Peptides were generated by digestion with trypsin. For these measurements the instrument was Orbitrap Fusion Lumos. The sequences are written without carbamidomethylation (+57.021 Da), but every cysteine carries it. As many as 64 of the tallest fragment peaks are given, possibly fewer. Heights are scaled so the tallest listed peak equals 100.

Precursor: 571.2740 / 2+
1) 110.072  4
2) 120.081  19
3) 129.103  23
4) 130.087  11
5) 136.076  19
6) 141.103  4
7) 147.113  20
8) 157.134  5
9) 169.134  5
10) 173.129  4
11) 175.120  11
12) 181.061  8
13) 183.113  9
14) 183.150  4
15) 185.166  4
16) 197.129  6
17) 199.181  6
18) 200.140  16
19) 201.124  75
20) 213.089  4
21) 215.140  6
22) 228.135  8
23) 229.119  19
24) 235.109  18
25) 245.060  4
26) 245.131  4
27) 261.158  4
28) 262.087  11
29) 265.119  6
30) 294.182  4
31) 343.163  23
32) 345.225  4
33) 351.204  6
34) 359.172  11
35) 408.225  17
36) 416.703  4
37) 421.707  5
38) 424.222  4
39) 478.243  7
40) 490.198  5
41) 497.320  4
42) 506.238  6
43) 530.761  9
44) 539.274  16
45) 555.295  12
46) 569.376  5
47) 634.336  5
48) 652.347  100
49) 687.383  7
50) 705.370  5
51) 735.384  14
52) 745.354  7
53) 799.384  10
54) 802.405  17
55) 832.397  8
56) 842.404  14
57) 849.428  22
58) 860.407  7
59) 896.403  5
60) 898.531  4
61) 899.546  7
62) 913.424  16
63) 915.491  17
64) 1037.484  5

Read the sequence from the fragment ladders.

Taking the precursor at m/z 571.2740 with its charge of 2+, we get a neutral mass of 1140.533 Da.

y fragments, read from the C-terminus, starting with one water and one proton (19.018):
y1 147.113: +128.095 = K
y2 294.182: +147.069 = F
y3 351.204: +57.022 = G
y4 408.225: +57.021 = G
y5 555.295: +147.070 = F
y6 652.347: +97.052 = P
y7 799.384: +147.037 = M(+15.99)
y8 913.424: +114.040 = N
Gap from the last y ion to MH+: 228.12 = tentatively D + L/I, or E + V, order unknown

From a start of one proton (1.007), the b ions read from the N-terminal end:
b2 229.119: +228.112 = tentatively D + L/I, or E + V, or M + P, order unknown
b3 343.163: +114.044 = N
b4 490.198: +147.035 = M(+15.99)

Combined: [228.112]NM(+15.99)PFGGFK. These steps give only the mass of each gap.

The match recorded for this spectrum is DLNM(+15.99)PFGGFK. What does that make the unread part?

228.112 = DL (calculated 228.111)
Whole peptide: calculated 1140.527 Da, measured 1140.533.

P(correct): 0.99
Interpreted peaks: 652.35 (y6), 201.12 (a2), 129.10 (y1-H2O), 343.16 (b3), 849.43 (y8-CH4SO), 147.11 (y1), 120.08 (F immonium), 229.12 (b2), 408.23 (y4), 913.42 (y8), 200.14 (internal LN-CO), 539.27 (p-CH4SO(2+)), 735.38 (y7-CH4SO), 555.30 (y5), 262.09 (internal NM(+15.99)), 130.09 (y1-NH3), 359.17 (internal PFGG), 799.38 (y7), 228.14 (internal LN), 351.20 (y3), 506.24 (internal PFGGF), 896.40 (y8-NH3), 490.20 (b4), 245.13 (internal PF), 294.18 (y2)